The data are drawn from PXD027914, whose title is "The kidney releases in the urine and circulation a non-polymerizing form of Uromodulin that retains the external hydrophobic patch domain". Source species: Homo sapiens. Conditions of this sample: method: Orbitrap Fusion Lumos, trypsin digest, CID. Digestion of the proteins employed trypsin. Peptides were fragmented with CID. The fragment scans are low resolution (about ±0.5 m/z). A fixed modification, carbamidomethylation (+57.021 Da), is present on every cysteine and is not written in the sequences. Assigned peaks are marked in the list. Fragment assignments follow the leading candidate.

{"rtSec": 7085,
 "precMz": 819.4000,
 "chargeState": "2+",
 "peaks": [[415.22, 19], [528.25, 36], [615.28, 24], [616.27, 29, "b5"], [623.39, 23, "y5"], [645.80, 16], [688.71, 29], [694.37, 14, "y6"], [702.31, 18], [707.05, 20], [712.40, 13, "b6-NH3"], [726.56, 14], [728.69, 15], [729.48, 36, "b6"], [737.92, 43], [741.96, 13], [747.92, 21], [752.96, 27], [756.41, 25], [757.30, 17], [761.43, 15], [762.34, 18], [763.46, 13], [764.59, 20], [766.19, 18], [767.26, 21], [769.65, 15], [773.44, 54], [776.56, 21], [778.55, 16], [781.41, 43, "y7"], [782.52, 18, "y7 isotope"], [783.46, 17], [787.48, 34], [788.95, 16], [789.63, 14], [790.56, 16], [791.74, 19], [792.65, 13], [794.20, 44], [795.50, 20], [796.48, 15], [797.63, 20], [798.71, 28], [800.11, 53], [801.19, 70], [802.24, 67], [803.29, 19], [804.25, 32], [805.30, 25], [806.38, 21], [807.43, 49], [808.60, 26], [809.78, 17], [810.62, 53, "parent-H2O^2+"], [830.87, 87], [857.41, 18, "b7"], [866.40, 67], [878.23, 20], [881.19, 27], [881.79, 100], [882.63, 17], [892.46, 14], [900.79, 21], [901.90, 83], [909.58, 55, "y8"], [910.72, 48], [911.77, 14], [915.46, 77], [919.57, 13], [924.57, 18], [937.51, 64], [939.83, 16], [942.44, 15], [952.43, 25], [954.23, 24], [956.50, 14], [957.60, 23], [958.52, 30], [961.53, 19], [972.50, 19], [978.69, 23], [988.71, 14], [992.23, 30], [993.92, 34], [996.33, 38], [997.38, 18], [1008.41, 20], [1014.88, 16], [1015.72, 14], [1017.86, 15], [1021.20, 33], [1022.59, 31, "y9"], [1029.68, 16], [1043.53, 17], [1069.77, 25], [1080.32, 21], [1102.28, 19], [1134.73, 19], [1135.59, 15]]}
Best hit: NMEQLLQSASM[Oxidation]ELK, 85% / something unlisted, 15%
Formula: C67H116N18O25S2
Cleavages seen: 5 of 13
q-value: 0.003
Source protein: Glypican-3 (GPC3, P51654)
Residues: 88-101
Taxon: Homo sapiens
Observed mass: 1636.785 Da
Order not shown by the fragments: N1-L5, S10-K14